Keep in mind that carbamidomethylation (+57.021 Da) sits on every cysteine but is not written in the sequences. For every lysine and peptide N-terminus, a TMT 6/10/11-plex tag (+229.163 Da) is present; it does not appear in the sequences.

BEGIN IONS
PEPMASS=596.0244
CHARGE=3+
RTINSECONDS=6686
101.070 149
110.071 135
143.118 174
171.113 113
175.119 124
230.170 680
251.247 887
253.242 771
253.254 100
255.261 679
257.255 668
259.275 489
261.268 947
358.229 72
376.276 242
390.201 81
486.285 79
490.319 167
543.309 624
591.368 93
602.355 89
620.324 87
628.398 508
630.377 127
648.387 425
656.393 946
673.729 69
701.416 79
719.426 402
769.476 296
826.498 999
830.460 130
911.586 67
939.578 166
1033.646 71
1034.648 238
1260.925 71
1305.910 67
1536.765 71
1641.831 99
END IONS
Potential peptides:
- AGQGIIGLQAGTNK | firm
Calculated monoisotopic mass: 1785.0514 Da
Precursor mass error: -0.0 ppm
Cleavages seen: 12 of 13
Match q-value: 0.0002
Species: Mytilus galloprovincialis
Measured neutral mass: 1785.051 Da
Residues whose order the peaks leave open: A1-G2
Fragment assignments: 376.276 y1; 490.319 y2; 591.368 y3; 648.387 y4; 719.426 y5; 358.229 b2; 486.285 b3; 543.309 b4; 656.393 b5; 769.476 b6; 826.498 b7; 939.578 b8; 630.377 y4-H2O; 701.416 y5-H2O; 830.460 y6-NH3; 628.398 a5; 911.586 a8; 101.070 immonium Q; 230.170 whole tag

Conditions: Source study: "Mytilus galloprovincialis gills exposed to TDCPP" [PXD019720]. In terms of species, the sample is from Mytilus galloprovincialis. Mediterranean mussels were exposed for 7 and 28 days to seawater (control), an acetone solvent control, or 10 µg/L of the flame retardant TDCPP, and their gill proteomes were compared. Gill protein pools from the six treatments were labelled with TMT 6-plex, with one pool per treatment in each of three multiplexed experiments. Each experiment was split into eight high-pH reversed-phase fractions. Conditions of this sample: run type: fraction series; material: gills; mixed conditions: control, solvent control (acetone) and TDCPP 10 µg/L at 7 and 28 days; extract: high pH reversed-phase peptide fraction; fraction: fraction 7. Protease for the digest: trypsin. MS used: LTQ Orbitrap Elite.